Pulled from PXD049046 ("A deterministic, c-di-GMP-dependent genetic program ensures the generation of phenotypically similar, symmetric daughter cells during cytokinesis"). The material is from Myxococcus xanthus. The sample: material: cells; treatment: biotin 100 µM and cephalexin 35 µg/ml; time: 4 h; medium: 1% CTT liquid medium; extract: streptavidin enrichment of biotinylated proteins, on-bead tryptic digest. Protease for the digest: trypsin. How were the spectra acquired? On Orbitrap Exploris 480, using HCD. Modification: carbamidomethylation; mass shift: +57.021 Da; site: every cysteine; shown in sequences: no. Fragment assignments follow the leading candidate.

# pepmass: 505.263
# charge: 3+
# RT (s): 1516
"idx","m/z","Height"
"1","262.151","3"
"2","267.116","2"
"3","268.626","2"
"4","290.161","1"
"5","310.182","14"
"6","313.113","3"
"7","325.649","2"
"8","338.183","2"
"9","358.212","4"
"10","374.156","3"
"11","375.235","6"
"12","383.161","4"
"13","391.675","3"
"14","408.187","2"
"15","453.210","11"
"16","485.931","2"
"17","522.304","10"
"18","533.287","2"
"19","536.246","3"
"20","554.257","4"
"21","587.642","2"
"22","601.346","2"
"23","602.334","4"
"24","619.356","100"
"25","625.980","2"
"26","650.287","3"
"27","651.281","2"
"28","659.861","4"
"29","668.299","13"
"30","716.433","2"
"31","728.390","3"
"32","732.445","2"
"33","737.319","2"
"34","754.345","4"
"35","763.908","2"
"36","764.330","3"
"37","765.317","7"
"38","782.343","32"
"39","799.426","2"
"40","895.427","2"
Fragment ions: 262.151 is y2; 268.626 is b5-H2O²⁺; 310.182 is y5²⁺; 325.649 is b6-H2O²⁺; 338.183 is b3; 358.212 is y3-NH3; 375.235 is y3; 383.161 is b7-NH3²⁺; 391.675 is b7²⁺; 453.210 is b4; 522.304 is y4; 536.246 is b5-H2O; 554.257 is b5; 601.346 is y5-H2O; 602.334 is y5-NH3; 619.356 is y5; 650.287 is b6-H2O; 668.299 is b6; 732.445 is y6; 754.345 is a7; 764.330 is b7-H2O; 765.317 is b7-NH3; 782.343 is b7; 895.427 is b8
Candidates:
1. HSLDTNNIPFLSR (99%)
PTMs: none | Elemental formula: C66H104N20O21 | Intensity explained: 87% | Backbone bonds with an ion: 9 of 12